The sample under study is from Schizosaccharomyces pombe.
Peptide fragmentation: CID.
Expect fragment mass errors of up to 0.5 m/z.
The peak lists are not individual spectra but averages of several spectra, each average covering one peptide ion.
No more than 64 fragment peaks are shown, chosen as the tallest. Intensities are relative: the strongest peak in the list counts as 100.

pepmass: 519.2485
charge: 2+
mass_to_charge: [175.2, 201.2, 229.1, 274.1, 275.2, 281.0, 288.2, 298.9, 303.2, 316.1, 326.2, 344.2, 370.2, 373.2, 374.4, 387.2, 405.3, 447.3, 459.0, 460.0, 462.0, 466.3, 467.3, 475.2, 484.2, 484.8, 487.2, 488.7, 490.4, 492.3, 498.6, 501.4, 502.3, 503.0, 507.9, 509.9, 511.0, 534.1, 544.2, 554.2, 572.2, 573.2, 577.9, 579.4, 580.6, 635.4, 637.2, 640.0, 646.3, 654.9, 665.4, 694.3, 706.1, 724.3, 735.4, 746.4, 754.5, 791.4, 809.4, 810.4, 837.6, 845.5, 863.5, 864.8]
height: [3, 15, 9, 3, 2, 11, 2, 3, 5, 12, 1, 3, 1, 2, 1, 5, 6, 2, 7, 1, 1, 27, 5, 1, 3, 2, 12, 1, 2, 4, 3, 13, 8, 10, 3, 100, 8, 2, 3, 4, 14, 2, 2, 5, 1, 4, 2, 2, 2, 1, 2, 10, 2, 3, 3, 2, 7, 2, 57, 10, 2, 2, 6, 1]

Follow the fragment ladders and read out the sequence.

Since the precursor at m/z 519.2485 has charge 2+, its neutral mass is 1036.482 Da.

Beginning at water plus a proton (19.018), read the y ions from the C-terminus:
y1 175.2: +156.2 = R
y2 303.2: +128.0 = K/Q
y3 466.3: +163.1 = Y
y4 579.4: +113.1 = L/I
y5 694.3: +114.9 = D
y6 809.4: +115.1 = D
The gap from the last y ion to the whole peptide (MH+) is 228.1, which corresponds to a gap that may be D + L/I, or E + V, or M + P, or N + N (this step gives no order)

b ladder as read from the N-terminus, with a proton (1.007) as the base:
b2 229.1: +228.1 = a gap that may be D + L/I, or E + V, or M + P, or N + N (this step gives no order)
b3 344.2: +115.1 = D
b4 459.0: +114.8 = D
b5 572.2: +113.2 = L/I
b6 735.4: +163.2 = Y
b7 863.5: +128.1 = K/Q
Delta mass, final b ion to full peptide (MH+ minus water): 156.0 = R

What the steps support is [gap 228.1]DDLY(K/Q)R; they leave the rest open. L stands for leucine or isoleucine, which have the same mass.

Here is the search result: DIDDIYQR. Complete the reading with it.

228.1 = DI (calculated 228.111)
Its calculated mass is 1036.483 Da, and the precursor gives 1036.482.

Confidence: almost certain
Fragment annotation: 509.9 parent-H2O^2, 809.4 y(6), 466.3 y(3), 201.2 a(2), 572.2 b(5), 316.1 a(3), 694.3 y(5), 810.4 y(6) iso1, 229.1 b(2), 459.0 b(4), 405.3 y(6)^2, 863.5 b(7), 579.4 y(4), 467.3 y(3) iso1, 303.2 y(2), 554.2 b(5)-H2O, 735.4 b(6), 344.2 b(3), 175.2 y(1), 573.2 b(5) iso1, 845.5 b(7)-H2O, 580.6 y(4) iso1, 460.0 b(4) iso1